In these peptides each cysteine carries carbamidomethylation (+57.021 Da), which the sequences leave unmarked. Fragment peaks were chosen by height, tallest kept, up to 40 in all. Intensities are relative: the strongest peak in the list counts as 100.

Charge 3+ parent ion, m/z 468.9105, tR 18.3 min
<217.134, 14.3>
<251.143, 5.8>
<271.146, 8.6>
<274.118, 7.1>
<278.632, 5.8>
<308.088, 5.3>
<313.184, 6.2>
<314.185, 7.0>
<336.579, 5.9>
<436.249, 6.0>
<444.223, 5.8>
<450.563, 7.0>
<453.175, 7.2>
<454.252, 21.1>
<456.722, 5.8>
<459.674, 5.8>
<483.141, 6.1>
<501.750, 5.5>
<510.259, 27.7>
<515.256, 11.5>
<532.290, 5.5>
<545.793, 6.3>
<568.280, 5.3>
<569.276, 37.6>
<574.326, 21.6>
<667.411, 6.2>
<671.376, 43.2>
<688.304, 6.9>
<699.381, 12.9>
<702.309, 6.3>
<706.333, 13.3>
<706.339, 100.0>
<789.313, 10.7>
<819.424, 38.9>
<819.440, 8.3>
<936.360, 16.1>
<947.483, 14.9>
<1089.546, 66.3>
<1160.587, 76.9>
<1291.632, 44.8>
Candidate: LMAAAQIHDHAAR - near certain, 99%
Error: +0.3 ppm | Intensity explained: 60% | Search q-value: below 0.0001 | Protein match: Luciferase-like monooxygenase (CCNA_02034, A0A0H3C8T7) | Residues: 313-325 | Species: Caulobacter vibrioides | Observed mass: 1403.710 Da | Termini: one end was not made by the enzyme | Residues whose order the peaks leave open: H10-R13
Marked peaks: 706.339 y6, 1160.587 y11, 1089.546 y10, 1291.632 y12, 819.424 y7, 569.276 y5, 454.252 y4, 947.483 y8, 217.134 a2, 699.381 b7, 313.184 AQI internal

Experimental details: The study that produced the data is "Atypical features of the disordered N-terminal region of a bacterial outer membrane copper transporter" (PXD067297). Organism of origin: Caulobacter vibrioides NA1000. Sample conditions: strain: NA1000; medium: PYE. Proteins were proteolysed with trypsin. MS instrument: timsTOF Pro.